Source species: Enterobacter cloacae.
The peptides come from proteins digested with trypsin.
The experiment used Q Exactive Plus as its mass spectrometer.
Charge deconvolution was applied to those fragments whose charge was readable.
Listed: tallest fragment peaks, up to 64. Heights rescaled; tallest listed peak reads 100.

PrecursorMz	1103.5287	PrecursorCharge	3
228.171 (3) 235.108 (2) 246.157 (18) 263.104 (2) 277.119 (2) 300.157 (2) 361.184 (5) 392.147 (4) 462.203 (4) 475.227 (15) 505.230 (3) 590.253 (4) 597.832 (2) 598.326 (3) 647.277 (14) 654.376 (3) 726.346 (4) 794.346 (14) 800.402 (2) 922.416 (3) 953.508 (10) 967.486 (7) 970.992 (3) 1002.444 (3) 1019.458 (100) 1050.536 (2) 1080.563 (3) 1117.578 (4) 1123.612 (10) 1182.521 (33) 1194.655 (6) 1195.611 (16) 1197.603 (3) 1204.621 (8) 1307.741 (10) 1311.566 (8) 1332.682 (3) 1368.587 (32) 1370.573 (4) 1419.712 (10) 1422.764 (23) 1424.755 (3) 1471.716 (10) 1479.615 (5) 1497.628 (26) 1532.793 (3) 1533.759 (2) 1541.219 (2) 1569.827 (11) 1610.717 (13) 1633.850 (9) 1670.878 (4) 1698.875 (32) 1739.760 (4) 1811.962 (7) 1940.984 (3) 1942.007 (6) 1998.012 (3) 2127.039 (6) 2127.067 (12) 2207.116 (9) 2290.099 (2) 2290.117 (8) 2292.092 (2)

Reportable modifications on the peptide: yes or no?
Yes. Mods: deamidation on N25.

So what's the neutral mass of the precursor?
3307.564 Da [(m/z − 1.00728) × 3].

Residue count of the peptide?
Its length is 29 residues.

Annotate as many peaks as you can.
246.157,y2 +AR
361.184,y3 +D
475.227,y4 +N
590.253,y5 +N[+0.9840]
647.277,y6 +G
794.346,y7 +F
922.416,y8 +Q
1019.458,y9 +P
1182.521,y10 +Y
1311.566,y11 +E
1368.587,y12 +G
1497.628,y13 +E
1610.717,y14 +I
1739.760,y15 +E
1541.219,y27++
228.171,b2 +VK
953.508,b8
1123.612,b10 +GL
1194.655,b11 +A
597.832,b11++
1307.741,b12 +I
654.376,b12++
1422.764,b13 +D
1569.827,b14 +F
1698.875,b15 +E
1811.962,b16 +I
1940.984,b17 +E
970.992,b17++
1998.012,b18 +G
2127.067,b19 +E
2290.117,b20 +Y
1002.444,y9-NH3
1479.615,y13-H2O
1670.878,a15
235.108,DF-CO internal
263.104,DF internal
277.119,FE internal
300.157,AID internal
392.147,DFE internal
505.230,IDFE internal
726.346,PIRDED internal

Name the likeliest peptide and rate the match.
VKPIRDEDGLAIDFEIEGEYPQFGN[+0.9840]NDAR
Match probability: 0.90
Next best: VKPIRDEDGLAIDFEIEGEYPQFGNN[+0.9840]DAR (0.10)
The site of the modification is ambiguous.

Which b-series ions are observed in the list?
b2, b8, b10, b11, b12, b13, b14, b15, b16, b17, b18, b19 and b20.

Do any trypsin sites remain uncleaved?
The missed-cleavage count is 1, with no cut after R5.